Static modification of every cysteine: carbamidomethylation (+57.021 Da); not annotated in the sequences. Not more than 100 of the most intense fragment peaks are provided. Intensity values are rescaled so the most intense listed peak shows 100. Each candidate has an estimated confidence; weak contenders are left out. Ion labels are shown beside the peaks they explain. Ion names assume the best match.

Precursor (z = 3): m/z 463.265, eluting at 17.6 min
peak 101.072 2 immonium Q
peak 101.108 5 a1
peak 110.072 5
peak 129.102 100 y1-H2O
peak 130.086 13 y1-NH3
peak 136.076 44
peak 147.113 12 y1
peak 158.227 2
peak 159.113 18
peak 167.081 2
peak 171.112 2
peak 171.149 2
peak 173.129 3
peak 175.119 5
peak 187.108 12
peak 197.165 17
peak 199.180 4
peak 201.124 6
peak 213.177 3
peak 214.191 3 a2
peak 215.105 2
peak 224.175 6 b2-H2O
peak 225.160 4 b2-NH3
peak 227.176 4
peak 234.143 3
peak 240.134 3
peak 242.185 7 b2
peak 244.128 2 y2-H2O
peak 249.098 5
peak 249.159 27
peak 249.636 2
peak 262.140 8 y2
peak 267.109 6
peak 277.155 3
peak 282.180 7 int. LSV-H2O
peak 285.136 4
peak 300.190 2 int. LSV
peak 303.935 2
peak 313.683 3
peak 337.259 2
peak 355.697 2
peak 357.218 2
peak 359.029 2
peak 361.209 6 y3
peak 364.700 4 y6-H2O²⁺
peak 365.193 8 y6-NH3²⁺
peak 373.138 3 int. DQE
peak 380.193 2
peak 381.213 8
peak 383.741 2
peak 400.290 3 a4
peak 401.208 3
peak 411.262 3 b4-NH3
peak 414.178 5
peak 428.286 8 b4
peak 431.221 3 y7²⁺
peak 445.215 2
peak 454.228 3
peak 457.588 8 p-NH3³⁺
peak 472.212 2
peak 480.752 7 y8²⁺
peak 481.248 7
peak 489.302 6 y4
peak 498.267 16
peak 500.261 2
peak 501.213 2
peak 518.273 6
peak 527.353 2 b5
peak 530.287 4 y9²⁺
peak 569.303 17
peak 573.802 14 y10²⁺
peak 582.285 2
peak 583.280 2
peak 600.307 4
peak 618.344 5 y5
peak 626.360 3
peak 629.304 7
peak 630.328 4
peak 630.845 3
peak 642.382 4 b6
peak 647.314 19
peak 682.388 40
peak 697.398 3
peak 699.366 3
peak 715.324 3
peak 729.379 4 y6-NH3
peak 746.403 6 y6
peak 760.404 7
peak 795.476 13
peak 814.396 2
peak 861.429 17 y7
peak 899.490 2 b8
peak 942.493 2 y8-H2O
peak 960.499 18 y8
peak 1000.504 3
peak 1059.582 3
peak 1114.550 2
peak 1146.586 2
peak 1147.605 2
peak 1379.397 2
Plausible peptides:
1) KLSVVDQEKVDK, very high
Modified residues: none; Calculated monoisotopic mass: 1386.7718 Da; Matched intensity: 44%; Bond coverage: 10 of 11; Species: Mus musculus; Neutral mass: 1386.773 Da; Order taken from the database: K1-L2

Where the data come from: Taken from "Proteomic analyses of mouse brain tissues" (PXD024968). Organism(s): Mus musculus. The protease used was trypsin. The instrument was Q Exactive HF, and the fragmentation method was HCD.